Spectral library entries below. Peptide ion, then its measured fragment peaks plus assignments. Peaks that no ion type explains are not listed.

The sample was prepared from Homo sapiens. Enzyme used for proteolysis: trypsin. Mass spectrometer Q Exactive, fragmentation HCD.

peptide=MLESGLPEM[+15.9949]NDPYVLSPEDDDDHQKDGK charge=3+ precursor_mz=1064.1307
603.2084 / 100 internal PEM[+15.9949]ND; 217.1366 / 88 a2+; 1398.5786 / 42 y12+; 245.1315 / 40 b2+; 699.7905 / 38 y12++; 1485.6052 / 31 y13+; 712.3768 / 29 y6+; 1280.5492 / 26 y22++; 518.2265 / 24 b5+; 1598.6956 / 21 y14+
743.3079 / 20 y13++; 104.0530 / 20 imm. M; 1957.8807 / 18 y17+; 258.1440 / 17 internal SGL; 204.1339 / 16 y2+; 227.1027 / 16 internal PE; 374.1768 / 15 b3+; 1248.5483 / 15 y22-CH4SO++; 603.3137 / 14 a6+; 631.3124 / 14 b6+
827.3981 / 13 y7+; 360.1898 / 13 internal PYV; 233.1283 / 13 internal PY-CO; 261.1232 / 13 internal PY; 274.1013 / 13 internal ESG; 500.2103 / 12 b5-H2O+; 319.1614 / 12 y3+; 979.4311 / 11 y17++; 243.1339 / 11 internal LE; 447.2583 / 11 y4+
575.3134 / 11 y5+; 1272.0293 / 11 y22-NH3++; 377.1113 / 10 internal M[+15.9949]ND; 1057.4631 / 10 y9+; 387.1864 / 10 internal LESG; 1380.5553 / 10 y12-H2O+; 942.4257 / 10 y8+; 136.0756 / 9 imm. Y; 690.7885 / 9 y12-H2O++; 613.2994 / 8 b6-H2O+
799.8509 / 8 y14++; 129.1022 / 7 y1-H2O+
Match confidence: secure

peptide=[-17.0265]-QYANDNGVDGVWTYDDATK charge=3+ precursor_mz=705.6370
159.0914 / 100 imm. W; 813.3619 / 53 y7+; 999.4409 / 48 y8+; 712.3165 / 41 y6+; 1017.3912 / 26 b10+; 549.2518 / 24 y5+; 746.2741 / 21 b7+; 129.1022 / 20 y1-H2O+; 689.2507 / 18 b6+; 434.2233 / 18 y4+
136.0754 / 17 imm. Y; 319.1975 / 17 y3+; 248.1602 / 16 y2+; 981.4280 / 15 y8-H2O+; 147.1127 / 14 y1+; 1116.4573 / 12 b11+; 795.3560 / 11 y7-H2O+; 491.7113 / 11 y8-NH3++; 247.1071 / 10 a2+; 288.1358 / 8 internal WT
694.3062 / 8 y6-H2O+; 394.1257 / 7 internal YDD; 130.0862 / 7 y1-NH3+; 845.3405 / 7 b8+; 729.2457 / 7 b7-NH3+; 960.3659 / 6 b9+; 346.1393 / 5 b3+; 272.1228 / 5 internal GVD; 173.0552 / 4 internal DG; 828.3192 / 4 b8-NH3+
Match confidence: secure

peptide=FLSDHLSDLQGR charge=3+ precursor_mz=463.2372
120.0808 / 100 imm. F; 675.3416 / 26 y6+; 110.0715 / 22 imm. H; 175.1186 / 18 y1+; 233.1647 / 16 a2+; 453.2090 / 14 internal LSDH; 788.4254 / 14 y7+; 473.2827 / 10 y4+; 340.1242 / 10 internal SDH; 564.2728 / 7 y10++
232.1396 / 6 y2+; 588.3110 / 5 y5+; 322.1150 / 5 internal SDH-H2O; 158.0919 / 5 y1-NH3+; 620.8181 / 4 y11++; 555.2744 / 4 y10-H2O++
Match confidence: secure

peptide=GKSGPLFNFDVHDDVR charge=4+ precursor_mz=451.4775
120.0809 / 100 imm. F; 274.1868 / 47 y2+; 641.2990 / 16 y5+; 110.0714 / 15 imm. H; 175.1188 / 13 y1+; 321.1538 / 12 y5++; 504.2381 / 11 y4+; 855.3968 / 10 y7+; 262.1182 / 10 internal FN; 540.3145 / 9 b6+
330.1741 / 7 b4+; 234.1229 / 7 internal FN-CO; 740.3660 / 7 y6+; 370.6878 / 7 y6++; 242.1129 / 6 internal SGP; 368.1193 / 6 internal HDD; 186.1230 / 5 b2+; 558.7569 / 5 y9++; 428.1991 / 5 y7++; 501.7349 / 4 y8++
214.1182 / 4 b5++; 355.1975 / 4 internal SGPL; 427.2281 / 4 b5+; 237.1339 / 4 internal VH; 377.1443 / 4 internal NFD; 467.1880 / 3 internal DVHD; 550.2417 / 3 y9-NH3++; 155.0813 / 3 internal GP; 158.0921 / 3 y1-NH3+; 522.3022 / 3 b6-H2O+
127.0864 / 3 internal GP-CO
Match confidence: secure